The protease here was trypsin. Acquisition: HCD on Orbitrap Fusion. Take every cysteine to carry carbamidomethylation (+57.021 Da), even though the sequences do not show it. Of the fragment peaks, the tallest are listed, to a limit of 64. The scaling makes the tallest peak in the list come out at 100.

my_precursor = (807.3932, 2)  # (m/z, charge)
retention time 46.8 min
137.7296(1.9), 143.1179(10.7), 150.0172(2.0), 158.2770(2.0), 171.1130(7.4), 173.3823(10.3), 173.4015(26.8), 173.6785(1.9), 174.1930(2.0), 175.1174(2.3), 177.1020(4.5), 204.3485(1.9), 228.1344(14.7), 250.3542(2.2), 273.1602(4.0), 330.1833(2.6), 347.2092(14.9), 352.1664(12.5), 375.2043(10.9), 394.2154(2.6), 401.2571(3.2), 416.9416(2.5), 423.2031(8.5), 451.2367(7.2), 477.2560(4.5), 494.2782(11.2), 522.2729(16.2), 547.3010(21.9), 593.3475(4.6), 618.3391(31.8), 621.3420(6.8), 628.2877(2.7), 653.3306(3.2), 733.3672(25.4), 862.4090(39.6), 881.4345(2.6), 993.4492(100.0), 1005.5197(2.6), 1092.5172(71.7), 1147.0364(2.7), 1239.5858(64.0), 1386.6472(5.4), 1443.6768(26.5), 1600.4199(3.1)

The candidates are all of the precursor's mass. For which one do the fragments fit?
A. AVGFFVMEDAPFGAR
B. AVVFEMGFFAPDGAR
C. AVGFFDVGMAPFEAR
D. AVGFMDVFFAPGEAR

It is A, AVGFFVMEDAPFGAR.

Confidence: almost certain, 99%
Peaks accounted for: 143.1179 = a2+; 171.1130 = b2+; 175.1174 = y1+; 228.1344 = b3+; 347.2092 = a4+; 352.1664 = internal GFF; 375.2043 = b4+; 394.2154 = internal FFV; 451.2367 = internal VGFF; 494.2782 = a5+; 522.2729 = b5+; 547.3010 = y5+; 593.3475 = a6+; 618.3391 = y6+; 621.3420 = b6+; 733.3672 = y7+; 862.4090 = y8+; 993.4492 = y9+; 1092.5172 = y10+; 1239.5858 = y11+; 1386.6472 = y12+; 1443.6768 = y13+